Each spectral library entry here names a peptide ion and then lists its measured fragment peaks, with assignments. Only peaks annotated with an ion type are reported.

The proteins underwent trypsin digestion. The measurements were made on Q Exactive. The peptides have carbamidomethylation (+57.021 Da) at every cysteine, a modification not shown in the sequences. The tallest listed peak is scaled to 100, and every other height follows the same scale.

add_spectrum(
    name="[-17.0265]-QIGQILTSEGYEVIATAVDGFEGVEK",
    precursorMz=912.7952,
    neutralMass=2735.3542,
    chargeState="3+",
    mz=[101.072, 102.056, 120.081, 129.103, 130.086, 136.076, 147.113, 173.092, 177.102, 185.129, 186.088, 187.072, 193.098, 197.130, 205.097, 215.139, 217.082, 221.092, 225.124, 254.151, 258.144, 272.124, 274.103, 276.156, 282.144, 286.141, 299.172, 334.140, 350.134, 382.208, 391.160, 410.204, 432.247, 495.295, 506.260, 523.288, 561.288, 636.368, 708.364, 737.417, 765.377, 880.409, 979.473, 1050.509, 1151.560, 1222.587, 1335.666, 1546.772],
    int=[7, 7, 11, 13, 3, 27, 9, 7, 4, 3, 85, 3, 7, 20, 3, 5, 3, 3, 19, 27, 13, 2, 3, 11, 5, 4, 62, 4, 5, 13, 3, 100, 21, 33, 3, 59, 15, 12, 4, 10, 32, 24, 35, 12, 17, 18, 4, 4],
    assignment=["Q immonium", "E immonium", "F immonium", "y1-H2O", "y1-NH3", "Y immonium", "y1", "internal-AT", "internal-GF-CO", "internal-IA", "internal-GQ", "internal-EG", "internal-GY-CO", "a2", "internal-GF", "internal-LT", "internal-SE", "internal-GY", "b2", "a3", "y2-H2O", "internal-VDG", "internal-SEG", "y2", "b3", "internal-AVD", "internal-IGQ", "internal-GFE", "internal-EGY", "a4", "internal-GFEG", "b4", "y4", "a5", "b5-NH3", "b5", "y5", "b6", "y6", "b7", "y7", "y8", "y9", "y10", "y11", "y12", "y13", "y15-NH3"]
)
Certainty: confident

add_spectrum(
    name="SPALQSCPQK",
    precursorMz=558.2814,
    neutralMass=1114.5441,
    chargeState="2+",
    mz=[101.071, 129.103, 130.087, 133.043, 141.103, 147.113, 157.097, 157.134, 169.097, 185.093, 185.128, 198.124, 216.098, 226.119, 228.134, 238.119, 242.150, 248.071, 256.130, 257.161, 258.145, 275.172, 282.181, 313.186, 341.220, 354.213, 355.197, 358.117, 369.213, 372.225, 376.129, 386.149, 410.244, 473.183, 497.271, 514.248, 514.766, 515.230, 532.255, 619.289, 729.333, 730.324, 747.348, 860.433, 914.444, 931.473],
    int=[9, 26, 12, 7, 22, 15, 75, 13, 35, 74, 7, 7, 2, 46, 5, 14, 6, 4, 78, 6, 9, 7, 6, 4, 9, 6, 4, 5, 8, 100, 4, 2, 2, 3, 3, 4, 2, 3, 11, 33, 6, 31, 27, 36, 3, 37],
    assignment=["Q immonium", "y1-H2O", "y1-NH3", "C(cam) immonium", "internal-PA-CO", "y1", "a2", "internal-AL-CO", "internal-PA", "b2", "internal-AL", "internal-PQ-CO", "internal-QS", "internal-PQ", "a3", "b3-H2O", "internal-LQ", "internal-SC", "b3", "y2-H2O", "y2-NH3", "y2", "internal-PAL", "internal-ALQ", "a4", "y3-H2O", "y3-NH3", "internal-QSC-H2O", "b4", "y3", "internal-QSC", "internal-CPQ", "internal-PALQ", "internal-QSCP", "b5", "y4-H2O", "y9^2", "y4-NH3", "y4", "y5", "y6-H2O", "y6-NH3", "y6", "y7", "y8-NH3", "y8"]
)
Certainty: confident

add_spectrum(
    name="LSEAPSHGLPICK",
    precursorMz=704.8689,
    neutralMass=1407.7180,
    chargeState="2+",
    mz=[102.054, 110.072, 129.103, 130.087, 133.044, 147.113, 173.092, 173.129, 183.113, 195.088, 199.072, 201.087, 201.123, 217.082, 288.119, 289.134, 290.119, 307.143, 312.156, 371.175, 379.175, 480.245, 492.258, 517.282, 687.378, 779.363, 892.461, 911.488, 1079.566],
    int=[24, 20, 45, 26, 25, 26, 10, 19, 26, 7, 9, 17, 20, 8, 19, 15, 9, 100, 35, 17, 11, 6, 36, 77, 14, 10, 12, 8, 9],
    assignment=["E immonium", "H immonium", "y1-H2O", "y1-NH3", "C(cam) immonium", "y1", "internal-EA-CO", "a2", "b2-H2O", "internal-HG", "internal-SE-H2O", "internal-EA", "b2", "internal-SE", "internal-SEA", "y2-H2O", "y2-NH3", "y2", "b3-H2O", "internal-PIC", "internal-PSHG", "b5-H2O", "internal-PSHGL", "y4", "y6", "b8", "b9", "y8", "y10"]
)
Certainty: confident

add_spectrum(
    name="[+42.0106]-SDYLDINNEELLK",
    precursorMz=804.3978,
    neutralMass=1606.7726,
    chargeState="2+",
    mz=[102.056, 129.103, 130.050, 130.087, 136.076, 147.113, 200.140, 201.124, 216.098, 227.067, 228.134, 229.118, 244.092, 245.077, 249.160, 251.103, 260.197, 277.156, 279.098, 358.135, 373.136, 373.284, 380.147, 392.185, 408.141, 487.179, 502.327, 745.409, 859.448],
    int=[3, 5, 2, 4, 100, 10, 2, 6, 1, 13, 8, 2, 2, 2, 3, 10, 2, 1, 2, 2, 2, 3, 7, 3, 13, 4, 3, 2, 4],
    assignment=["a1", "y1-H2O", "b1", "y1-NH3", "Y immonium", "y1", "internal-IN-CO", "internal-LD-CO", "internal-NE-CO", "b2-H2O", "internal-IN", "internal-LD", "internal-NE", "b2", "internal-YL-CO", "internal-DY-CO", "y2", "internal-YL", "internal-DY", "internal-NNE", "internal-NEE", "y3", "a3", "internal-DYL", "b3", "internal-NNEE", "y4", "y6", "y7"]
)
Certainty: confident